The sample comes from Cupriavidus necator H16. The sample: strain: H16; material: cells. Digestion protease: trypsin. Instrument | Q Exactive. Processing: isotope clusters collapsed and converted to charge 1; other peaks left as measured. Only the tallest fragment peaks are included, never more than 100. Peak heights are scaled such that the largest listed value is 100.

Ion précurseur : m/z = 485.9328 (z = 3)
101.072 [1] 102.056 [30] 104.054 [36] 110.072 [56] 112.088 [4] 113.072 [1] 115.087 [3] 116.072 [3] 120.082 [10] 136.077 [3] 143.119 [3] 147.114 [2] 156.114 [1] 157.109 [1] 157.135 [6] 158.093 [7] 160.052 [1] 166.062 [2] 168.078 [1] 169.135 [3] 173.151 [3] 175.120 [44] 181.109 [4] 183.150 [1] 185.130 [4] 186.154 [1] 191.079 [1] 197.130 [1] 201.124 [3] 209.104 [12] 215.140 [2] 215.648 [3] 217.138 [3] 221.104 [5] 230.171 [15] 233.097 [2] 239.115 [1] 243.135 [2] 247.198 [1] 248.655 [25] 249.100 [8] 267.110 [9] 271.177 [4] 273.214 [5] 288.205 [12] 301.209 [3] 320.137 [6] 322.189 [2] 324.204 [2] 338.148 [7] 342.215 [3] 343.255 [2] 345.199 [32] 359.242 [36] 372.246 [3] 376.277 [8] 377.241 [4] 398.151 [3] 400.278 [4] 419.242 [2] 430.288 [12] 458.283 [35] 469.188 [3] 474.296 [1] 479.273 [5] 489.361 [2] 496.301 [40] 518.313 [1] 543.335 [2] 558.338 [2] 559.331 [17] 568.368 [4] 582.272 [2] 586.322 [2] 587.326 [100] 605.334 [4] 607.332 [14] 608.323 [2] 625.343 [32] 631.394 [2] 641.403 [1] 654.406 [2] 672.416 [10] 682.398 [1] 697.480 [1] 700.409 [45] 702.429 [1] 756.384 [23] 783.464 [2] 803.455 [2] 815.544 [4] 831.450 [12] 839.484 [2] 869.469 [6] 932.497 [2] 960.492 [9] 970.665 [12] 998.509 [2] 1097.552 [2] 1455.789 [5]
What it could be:
1. (+229.16)-DIELMEHALR	0.99
Modified residues: a TMT 6/10/11-plex tag on the N-terminus | Monoisotopic mass: 1454.7754 Da | Precursor mass error: +0.8 ppm | Protein match: NAD-glutamate dehydrogenase (gudB, Q0KBX7) | Protein positions: 541-550 | Species: Cupriavidus necator | Order not fixed by the main ion series: none
Fragment assignments: y1 (175.120), y2 (288.205), y3 (359.242), y4 (496.301), y4^2 (248.655), y5 (625.343), y6 (756.384), y7 (869.469), y8 (998.509), b1 (345.199), b2 (458.283), b3 (587.326), b4 (700.409), b5 (831.450), b6 (960.492), b7 (1097.552), y1-H2O (157.109), y1-NH3 (158.093), y2-NH3 (271.177), y3-NH3 (342.215), y4-NH3 (479.273), y5-H2O (607.332), y5-NH3 (608.323), b4-H2O (682.398), a2 (430.288), a3 (559.331), a4 (672.416), a5 (803.455), a6 (932.497), precursor (1455.789), int(AL-CO) (157.135), int(HA-CO) (181.109), int(AL) (185.130), int(HA) (209.104), int(IE-CO) (215.140), int(EH-CO) (239.115), int(IE) (243.135), int(EH-H2O) (249.100), int(EH) (267.110), int(EHA-H2O) (320.137), int(HAL) (322.189), int(EHA) (338.148), int(MEH) (398.151), int(MEHA) (469.188), immonium E (102.056), immonium M (104.054), immonium H (110.072), immonium R-NH3 (112.088), cleaved tag (230.171)